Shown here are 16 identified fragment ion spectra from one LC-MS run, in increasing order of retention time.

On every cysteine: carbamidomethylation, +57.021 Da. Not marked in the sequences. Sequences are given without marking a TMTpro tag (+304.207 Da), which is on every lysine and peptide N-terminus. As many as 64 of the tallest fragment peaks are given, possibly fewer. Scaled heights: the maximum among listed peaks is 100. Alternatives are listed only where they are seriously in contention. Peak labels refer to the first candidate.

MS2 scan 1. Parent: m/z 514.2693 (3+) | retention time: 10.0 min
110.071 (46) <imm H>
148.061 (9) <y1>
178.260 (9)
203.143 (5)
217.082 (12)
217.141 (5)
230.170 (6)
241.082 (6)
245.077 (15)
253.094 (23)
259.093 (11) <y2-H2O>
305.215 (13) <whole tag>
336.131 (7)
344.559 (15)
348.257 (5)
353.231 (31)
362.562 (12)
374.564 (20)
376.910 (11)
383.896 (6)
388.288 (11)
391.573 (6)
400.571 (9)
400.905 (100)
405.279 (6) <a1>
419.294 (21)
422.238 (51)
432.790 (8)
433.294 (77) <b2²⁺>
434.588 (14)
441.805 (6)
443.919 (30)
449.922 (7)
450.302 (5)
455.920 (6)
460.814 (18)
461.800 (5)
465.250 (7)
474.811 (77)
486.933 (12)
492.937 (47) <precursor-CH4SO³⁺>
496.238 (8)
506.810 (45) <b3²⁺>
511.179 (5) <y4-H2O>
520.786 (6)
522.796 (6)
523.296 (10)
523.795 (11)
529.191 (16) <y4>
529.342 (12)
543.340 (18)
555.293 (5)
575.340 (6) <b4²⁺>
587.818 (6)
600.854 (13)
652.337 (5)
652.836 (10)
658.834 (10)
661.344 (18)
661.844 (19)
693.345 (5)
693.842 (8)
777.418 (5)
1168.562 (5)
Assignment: QKM[Oxidation]HDEE
P(correct): 95%

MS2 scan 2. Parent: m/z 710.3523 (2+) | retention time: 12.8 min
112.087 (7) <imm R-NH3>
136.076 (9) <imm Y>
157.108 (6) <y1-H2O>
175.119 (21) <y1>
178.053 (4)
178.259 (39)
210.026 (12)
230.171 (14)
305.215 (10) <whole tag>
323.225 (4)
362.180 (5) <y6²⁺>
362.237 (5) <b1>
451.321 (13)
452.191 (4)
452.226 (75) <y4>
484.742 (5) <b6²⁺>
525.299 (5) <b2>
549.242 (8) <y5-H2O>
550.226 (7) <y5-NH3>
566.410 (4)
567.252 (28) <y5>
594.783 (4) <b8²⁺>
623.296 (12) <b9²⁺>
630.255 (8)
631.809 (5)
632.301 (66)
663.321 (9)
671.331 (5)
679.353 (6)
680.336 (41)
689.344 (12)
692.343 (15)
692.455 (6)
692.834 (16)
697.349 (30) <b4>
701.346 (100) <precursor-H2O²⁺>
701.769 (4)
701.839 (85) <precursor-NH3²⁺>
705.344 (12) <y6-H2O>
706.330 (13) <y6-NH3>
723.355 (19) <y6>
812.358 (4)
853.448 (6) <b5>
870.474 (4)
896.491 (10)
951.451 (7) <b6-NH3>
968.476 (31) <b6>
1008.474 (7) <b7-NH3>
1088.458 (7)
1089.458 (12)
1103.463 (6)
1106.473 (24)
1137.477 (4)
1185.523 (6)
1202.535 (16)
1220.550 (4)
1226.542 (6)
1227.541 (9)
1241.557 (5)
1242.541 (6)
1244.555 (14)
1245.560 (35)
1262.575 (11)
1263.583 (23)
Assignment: GYGDRDGYGR
P(correct): 99%

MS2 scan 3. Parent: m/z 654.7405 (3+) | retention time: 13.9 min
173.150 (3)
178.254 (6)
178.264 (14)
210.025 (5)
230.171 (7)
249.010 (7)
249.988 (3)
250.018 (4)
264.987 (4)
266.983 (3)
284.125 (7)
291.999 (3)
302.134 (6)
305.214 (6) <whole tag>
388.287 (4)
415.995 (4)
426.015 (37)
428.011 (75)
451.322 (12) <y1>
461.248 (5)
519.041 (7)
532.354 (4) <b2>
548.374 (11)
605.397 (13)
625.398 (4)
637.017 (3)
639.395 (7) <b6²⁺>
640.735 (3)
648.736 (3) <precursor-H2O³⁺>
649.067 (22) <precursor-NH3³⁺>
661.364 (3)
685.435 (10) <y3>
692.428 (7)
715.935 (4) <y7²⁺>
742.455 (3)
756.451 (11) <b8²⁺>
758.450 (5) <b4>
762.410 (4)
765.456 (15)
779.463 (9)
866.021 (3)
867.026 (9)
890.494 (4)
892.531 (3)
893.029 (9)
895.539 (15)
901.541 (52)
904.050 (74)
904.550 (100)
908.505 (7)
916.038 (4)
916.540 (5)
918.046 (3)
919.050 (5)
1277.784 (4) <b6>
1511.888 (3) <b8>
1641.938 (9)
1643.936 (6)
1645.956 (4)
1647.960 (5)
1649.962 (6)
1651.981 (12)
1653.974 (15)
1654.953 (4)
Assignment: ARPESKPHK
P(correct): 90%

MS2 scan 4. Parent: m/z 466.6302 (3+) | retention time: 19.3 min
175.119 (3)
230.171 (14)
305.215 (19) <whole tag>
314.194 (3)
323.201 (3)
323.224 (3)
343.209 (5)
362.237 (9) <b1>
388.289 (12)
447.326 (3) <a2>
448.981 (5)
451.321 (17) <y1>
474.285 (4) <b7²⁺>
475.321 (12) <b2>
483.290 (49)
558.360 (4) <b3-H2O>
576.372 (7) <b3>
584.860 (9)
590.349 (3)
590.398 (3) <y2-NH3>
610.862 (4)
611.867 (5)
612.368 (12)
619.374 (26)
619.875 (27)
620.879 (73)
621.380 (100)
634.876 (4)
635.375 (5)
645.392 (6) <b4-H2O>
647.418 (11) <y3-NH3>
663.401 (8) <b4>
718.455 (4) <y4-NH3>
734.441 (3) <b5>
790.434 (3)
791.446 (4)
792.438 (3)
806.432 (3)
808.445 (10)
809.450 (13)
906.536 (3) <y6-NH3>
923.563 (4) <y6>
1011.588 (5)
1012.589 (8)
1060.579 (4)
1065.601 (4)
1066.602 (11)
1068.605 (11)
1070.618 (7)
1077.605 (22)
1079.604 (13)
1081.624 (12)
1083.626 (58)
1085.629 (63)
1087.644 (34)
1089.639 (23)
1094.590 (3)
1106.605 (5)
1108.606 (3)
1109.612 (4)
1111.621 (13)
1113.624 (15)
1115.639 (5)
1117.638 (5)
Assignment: GLTSAGRK
P(correct): 90%

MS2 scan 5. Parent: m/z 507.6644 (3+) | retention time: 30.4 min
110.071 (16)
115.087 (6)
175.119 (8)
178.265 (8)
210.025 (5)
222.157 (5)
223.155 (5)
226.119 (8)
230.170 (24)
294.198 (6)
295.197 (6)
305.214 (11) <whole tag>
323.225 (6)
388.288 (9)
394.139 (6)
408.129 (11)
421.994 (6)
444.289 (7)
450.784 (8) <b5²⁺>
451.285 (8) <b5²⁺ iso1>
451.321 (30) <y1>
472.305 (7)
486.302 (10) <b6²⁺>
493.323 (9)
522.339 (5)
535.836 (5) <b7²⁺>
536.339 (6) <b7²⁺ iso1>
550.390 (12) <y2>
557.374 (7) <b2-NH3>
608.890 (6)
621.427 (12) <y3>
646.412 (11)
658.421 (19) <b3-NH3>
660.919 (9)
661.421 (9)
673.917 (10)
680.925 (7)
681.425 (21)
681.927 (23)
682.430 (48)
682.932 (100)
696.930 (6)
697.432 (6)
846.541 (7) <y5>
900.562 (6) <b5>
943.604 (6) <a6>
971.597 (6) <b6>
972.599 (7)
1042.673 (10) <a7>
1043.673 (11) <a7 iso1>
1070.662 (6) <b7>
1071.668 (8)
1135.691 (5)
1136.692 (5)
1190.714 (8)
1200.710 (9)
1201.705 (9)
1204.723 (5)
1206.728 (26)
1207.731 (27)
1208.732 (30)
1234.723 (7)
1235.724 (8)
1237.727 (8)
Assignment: RLTPQAVK
P(correct): 99%

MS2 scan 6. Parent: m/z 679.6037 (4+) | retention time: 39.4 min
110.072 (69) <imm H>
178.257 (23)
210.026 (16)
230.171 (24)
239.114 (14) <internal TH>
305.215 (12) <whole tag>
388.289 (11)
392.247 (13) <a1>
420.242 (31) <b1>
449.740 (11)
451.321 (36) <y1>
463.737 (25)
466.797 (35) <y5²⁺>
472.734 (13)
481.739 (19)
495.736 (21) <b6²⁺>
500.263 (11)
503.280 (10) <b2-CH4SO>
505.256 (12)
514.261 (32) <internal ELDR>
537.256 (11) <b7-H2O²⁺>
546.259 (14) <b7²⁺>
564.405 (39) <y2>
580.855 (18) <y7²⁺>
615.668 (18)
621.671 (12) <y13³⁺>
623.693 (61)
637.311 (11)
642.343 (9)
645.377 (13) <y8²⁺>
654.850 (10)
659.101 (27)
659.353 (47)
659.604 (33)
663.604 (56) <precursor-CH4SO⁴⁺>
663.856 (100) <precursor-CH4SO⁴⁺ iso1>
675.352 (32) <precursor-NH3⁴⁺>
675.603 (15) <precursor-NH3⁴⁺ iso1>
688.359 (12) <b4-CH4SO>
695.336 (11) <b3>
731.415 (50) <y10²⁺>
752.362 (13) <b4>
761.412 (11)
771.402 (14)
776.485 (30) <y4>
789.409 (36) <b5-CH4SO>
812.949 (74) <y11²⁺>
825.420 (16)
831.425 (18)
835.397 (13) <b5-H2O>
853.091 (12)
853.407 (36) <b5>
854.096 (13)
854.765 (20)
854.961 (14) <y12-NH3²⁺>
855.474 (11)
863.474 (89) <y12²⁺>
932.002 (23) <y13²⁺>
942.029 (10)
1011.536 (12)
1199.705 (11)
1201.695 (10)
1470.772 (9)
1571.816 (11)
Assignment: DM[Oxidation]QGTHTYTAELDRPDIK
P(correct): 99%

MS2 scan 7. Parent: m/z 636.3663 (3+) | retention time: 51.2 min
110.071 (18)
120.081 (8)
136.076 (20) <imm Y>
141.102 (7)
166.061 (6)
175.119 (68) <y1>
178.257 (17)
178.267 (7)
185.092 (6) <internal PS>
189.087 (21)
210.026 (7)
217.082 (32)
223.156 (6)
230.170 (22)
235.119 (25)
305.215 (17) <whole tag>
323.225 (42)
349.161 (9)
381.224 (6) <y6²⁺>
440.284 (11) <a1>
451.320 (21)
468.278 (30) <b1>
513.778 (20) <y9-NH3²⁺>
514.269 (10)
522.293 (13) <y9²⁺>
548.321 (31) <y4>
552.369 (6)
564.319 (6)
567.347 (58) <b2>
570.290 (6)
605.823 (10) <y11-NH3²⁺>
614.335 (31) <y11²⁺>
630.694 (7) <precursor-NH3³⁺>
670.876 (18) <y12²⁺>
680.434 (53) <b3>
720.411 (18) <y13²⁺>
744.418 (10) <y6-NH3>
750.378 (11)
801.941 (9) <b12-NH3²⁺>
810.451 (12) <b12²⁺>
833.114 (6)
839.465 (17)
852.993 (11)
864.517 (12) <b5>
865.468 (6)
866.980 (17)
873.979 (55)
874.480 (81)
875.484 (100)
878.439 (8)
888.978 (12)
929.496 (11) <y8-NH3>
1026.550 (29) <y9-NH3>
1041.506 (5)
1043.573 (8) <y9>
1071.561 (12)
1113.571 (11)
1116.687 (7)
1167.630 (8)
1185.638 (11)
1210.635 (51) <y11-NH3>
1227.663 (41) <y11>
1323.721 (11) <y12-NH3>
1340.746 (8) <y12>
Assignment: YVLPSPGQGRPYIR
P(correct): 99%

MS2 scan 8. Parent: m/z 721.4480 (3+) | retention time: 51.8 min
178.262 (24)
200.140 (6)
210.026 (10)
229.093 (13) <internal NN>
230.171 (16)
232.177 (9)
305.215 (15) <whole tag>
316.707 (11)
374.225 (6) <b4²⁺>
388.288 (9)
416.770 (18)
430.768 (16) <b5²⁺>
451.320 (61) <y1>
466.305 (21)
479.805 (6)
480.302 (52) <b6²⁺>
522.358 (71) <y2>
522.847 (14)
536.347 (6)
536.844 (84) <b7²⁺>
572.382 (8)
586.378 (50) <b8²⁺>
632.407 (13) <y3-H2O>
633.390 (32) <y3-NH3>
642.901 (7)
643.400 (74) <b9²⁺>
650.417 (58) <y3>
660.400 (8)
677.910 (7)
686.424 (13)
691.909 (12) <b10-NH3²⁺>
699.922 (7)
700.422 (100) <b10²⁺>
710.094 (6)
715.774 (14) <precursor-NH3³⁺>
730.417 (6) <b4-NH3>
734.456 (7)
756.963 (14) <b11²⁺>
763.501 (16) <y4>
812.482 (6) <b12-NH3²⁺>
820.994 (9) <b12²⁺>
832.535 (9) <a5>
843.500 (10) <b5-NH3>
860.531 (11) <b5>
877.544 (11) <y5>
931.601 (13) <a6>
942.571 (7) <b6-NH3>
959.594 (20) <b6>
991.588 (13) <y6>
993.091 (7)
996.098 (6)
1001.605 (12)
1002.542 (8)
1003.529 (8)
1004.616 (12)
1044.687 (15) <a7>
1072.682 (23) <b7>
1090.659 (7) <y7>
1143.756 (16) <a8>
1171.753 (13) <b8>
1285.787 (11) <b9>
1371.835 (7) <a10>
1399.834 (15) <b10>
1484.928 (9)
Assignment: RTGQIVLVNNIQAK
P(correct): 99%

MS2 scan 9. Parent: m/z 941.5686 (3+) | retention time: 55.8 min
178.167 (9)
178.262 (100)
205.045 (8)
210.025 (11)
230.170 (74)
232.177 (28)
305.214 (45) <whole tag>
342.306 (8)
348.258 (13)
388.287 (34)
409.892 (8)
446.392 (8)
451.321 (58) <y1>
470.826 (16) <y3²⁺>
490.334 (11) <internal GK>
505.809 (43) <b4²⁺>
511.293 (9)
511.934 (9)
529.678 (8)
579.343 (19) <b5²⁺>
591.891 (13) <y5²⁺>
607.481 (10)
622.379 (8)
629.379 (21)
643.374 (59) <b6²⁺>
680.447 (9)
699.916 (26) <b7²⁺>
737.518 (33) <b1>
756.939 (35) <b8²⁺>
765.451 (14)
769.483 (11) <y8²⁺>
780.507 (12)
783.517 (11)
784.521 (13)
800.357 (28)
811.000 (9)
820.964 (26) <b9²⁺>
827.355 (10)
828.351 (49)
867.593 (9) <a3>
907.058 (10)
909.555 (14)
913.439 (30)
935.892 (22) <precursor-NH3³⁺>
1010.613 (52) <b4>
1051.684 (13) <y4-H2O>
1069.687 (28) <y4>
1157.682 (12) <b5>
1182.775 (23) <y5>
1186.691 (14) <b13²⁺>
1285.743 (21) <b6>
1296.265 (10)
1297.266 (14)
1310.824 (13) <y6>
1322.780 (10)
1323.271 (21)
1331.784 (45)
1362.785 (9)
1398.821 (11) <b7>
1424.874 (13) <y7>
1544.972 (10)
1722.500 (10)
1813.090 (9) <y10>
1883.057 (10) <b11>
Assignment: KGTDFQLNQLEGKK
P(correct): 99%

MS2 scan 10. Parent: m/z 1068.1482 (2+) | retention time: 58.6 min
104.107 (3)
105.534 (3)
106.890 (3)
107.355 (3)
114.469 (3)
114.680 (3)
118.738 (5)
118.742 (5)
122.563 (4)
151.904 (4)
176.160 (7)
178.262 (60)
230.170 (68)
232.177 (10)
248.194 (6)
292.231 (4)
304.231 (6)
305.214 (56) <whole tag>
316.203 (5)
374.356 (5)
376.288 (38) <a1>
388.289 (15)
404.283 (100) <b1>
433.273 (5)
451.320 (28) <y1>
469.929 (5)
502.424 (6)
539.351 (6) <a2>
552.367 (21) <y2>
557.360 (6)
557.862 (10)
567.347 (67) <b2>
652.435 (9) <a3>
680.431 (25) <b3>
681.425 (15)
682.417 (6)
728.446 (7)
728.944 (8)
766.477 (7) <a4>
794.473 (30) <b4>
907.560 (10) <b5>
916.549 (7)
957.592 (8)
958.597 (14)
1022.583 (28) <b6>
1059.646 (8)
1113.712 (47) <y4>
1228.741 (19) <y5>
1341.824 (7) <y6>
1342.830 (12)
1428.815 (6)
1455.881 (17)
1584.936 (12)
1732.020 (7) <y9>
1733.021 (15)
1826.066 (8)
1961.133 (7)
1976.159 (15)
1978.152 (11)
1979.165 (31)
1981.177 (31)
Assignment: VYINLDKETK
P(correct): 99%

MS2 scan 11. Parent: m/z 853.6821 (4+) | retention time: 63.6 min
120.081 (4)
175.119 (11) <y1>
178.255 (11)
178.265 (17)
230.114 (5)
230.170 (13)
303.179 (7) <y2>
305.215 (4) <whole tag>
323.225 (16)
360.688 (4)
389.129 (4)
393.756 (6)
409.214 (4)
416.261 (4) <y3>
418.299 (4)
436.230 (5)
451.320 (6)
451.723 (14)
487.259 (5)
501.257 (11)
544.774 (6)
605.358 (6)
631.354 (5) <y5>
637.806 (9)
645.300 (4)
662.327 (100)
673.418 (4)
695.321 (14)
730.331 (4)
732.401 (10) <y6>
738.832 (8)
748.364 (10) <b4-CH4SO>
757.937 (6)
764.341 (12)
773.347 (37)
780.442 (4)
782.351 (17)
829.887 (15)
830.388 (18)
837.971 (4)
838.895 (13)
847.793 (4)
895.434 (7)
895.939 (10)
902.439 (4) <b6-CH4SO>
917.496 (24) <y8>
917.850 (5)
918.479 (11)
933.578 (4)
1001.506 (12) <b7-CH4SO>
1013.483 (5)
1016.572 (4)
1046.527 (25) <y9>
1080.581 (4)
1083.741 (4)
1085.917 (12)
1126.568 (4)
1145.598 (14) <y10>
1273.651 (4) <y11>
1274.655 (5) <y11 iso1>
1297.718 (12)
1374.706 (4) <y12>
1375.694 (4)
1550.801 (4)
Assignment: EAM[Oxidation]CPGVSGEDSSLLLATQVEGQTTNLQR
P(correct): 90%

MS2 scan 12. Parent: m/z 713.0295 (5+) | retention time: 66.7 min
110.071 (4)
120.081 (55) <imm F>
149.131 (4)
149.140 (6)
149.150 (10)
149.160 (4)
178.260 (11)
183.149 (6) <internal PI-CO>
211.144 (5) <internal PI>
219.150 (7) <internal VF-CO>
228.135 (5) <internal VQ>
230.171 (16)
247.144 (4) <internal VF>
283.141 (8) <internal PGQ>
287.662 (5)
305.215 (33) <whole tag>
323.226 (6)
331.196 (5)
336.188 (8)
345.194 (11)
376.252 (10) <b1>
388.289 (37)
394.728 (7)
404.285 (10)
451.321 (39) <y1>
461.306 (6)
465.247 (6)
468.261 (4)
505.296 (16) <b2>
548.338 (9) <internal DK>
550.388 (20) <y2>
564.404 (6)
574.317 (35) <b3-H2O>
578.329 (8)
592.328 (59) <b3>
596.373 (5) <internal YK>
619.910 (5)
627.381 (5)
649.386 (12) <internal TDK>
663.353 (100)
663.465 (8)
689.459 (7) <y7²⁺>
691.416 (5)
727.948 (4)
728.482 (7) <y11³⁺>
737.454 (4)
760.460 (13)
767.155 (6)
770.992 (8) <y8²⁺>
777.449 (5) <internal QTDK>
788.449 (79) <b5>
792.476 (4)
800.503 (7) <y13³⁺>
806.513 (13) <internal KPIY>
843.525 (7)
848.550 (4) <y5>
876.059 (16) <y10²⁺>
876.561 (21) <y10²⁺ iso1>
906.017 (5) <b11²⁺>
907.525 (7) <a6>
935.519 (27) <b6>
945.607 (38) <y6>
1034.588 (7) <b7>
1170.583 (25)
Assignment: AESPVFVQTDKPIYKPGQIVK
P(correct): 99%

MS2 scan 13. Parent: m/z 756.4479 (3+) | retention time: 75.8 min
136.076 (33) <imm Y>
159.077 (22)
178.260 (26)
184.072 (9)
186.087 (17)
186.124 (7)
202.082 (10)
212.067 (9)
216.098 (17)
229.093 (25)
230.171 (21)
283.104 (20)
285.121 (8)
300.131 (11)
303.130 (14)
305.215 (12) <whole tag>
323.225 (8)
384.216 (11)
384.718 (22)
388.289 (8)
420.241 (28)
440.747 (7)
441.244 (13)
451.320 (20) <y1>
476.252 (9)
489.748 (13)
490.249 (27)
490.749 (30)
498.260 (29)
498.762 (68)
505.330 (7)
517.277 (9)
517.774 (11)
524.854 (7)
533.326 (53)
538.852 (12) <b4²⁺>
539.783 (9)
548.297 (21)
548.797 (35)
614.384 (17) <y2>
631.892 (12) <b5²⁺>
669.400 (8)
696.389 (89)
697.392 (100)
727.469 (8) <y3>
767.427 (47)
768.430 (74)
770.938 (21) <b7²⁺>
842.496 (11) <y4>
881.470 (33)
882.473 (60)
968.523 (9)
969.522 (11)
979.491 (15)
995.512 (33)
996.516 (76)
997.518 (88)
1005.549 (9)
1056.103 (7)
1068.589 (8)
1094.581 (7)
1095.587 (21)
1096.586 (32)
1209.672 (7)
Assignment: EKPLWYDIYK
P(correct): 90%

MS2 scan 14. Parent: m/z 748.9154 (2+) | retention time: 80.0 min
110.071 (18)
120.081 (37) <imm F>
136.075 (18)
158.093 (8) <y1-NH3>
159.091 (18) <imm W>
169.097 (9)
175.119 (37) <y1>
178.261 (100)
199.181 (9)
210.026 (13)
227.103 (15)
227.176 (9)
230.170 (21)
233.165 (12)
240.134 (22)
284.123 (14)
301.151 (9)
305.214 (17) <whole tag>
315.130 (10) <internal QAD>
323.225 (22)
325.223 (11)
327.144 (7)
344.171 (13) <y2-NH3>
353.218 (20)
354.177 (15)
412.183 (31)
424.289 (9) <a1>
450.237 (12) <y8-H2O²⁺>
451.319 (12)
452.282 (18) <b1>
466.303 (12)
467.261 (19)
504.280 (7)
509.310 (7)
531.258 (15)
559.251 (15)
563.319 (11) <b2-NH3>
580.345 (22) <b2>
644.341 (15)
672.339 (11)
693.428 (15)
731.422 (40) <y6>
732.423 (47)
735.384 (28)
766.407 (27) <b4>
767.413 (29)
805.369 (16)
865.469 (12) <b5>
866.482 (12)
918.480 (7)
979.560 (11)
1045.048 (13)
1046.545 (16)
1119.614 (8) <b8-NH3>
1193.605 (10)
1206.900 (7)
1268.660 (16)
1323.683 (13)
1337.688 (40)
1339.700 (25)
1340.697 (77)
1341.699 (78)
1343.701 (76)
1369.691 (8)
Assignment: FQADVLSAWR
P(correct): 98%

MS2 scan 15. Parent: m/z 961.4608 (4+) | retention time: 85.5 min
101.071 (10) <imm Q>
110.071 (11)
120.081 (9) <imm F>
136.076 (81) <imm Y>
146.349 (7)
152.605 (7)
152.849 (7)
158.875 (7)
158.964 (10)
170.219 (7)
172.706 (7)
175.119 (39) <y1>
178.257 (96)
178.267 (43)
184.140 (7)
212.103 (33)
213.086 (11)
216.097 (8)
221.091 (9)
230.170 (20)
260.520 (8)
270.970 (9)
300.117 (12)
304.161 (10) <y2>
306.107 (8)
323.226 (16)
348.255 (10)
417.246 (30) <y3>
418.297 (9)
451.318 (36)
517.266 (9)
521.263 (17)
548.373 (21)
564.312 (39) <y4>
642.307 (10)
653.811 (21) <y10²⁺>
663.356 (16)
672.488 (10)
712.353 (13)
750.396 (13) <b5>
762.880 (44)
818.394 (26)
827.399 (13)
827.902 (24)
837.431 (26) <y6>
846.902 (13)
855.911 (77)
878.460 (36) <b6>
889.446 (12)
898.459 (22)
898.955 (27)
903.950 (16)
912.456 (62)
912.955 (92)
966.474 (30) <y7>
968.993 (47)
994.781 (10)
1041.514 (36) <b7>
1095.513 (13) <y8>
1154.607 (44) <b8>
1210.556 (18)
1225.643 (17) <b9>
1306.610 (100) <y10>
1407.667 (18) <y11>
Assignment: GTETGQYLAM[Oxidation]DTEGLLYGSQTPNEECLFLER
P(correct): 90%

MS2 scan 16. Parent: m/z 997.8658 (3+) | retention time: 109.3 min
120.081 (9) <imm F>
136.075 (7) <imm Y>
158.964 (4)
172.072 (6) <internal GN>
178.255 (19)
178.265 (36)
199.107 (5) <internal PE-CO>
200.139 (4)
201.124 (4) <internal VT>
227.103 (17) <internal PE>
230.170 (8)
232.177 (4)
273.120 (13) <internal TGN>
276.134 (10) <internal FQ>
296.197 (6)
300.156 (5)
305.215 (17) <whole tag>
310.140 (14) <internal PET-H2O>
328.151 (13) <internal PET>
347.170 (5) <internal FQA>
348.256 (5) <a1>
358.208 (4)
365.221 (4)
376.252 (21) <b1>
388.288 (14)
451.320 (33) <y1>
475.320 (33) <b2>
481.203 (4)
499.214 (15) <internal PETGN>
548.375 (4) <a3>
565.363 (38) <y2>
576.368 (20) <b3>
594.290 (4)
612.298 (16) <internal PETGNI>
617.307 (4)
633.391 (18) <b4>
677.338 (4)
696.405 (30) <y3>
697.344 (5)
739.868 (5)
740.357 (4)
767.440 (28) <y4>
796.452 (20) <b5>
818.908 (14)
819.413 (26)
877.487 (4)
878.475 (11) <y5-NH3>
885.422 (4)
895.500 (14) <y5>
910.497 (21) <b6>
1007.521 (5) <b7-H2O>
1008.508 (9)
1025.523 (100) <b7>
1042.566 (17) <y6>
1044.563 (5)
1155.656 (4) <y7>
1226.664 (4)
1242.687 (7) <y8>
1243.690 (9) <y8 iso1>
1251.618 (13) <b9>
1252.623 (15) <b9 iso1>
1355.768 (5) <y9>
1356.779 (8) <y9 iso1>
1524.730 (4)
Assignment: AVTGYNDPETGNIISLFQAMNK
P(correct): 99%

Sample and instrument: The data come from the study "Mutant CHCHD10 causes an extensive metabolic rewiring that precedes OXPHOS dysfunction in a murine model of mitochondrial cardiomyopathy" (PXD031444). Sample organism: Mus musculus. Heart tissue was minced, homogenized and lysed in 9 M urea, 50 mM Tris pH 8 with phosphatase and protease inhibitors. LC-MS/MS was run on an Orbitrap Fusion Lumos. Experimental condition: material: heart. The protease used was trypsin. The measurements used Orbitrap Fusion Lumos as the mass spectrometer and HCD for fragmentation.